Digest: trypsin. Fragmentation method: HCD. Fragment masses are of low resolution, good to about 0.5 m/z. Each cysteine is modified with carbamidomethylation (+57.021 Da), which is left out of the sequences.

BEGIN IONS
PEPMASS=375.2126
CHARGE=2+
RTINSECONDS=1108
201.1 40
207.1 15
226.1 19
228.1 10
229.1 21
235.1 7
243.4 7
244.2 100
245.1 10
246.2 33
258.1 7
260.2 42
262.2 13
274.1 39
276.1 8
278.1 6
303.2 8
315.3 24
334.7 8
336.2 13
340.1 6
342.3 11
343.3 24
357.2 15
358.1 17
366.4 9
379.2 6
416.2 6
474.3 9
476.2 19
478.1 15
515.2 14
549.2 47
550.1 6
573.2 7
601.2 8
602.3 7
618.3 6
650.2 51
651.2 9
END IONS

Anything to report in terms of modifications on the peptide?
The answer is no.

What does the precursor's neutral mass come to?
Mass (neutral) 748.411 Da, computed as (m/z − 1.00728) × 2.

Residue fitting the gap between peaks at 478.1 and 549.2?
Taking the difference yields 71.1, in agreement with alanine (A), residue mass 71.0.

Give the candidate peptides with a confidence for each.
VTAYAPK
Match confidence: almost certain, 99%
Other contenders: none found

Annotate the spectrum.
b2 (201.1) | y2-H2O (226.1) | y2 or a3 (244.2) | y3 (315.3) | precursor-H2O++ (366.4) | y4 (478.1) | y5 (549.2) | y5 iso1 (550.1) | y6 (650.2) | y6 iso1 (651.2)

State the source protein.
Uncharacterized protein YqeH (yqeH, P54453), residues 349 to 355.

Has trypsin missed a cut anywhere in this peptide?
None present.

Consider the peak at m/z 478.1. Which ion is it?
m/z 478.1 is y4: the last 4 residues (YAPK), charge 1+.

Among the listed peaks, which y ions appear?
y3, y4, y5 and y6.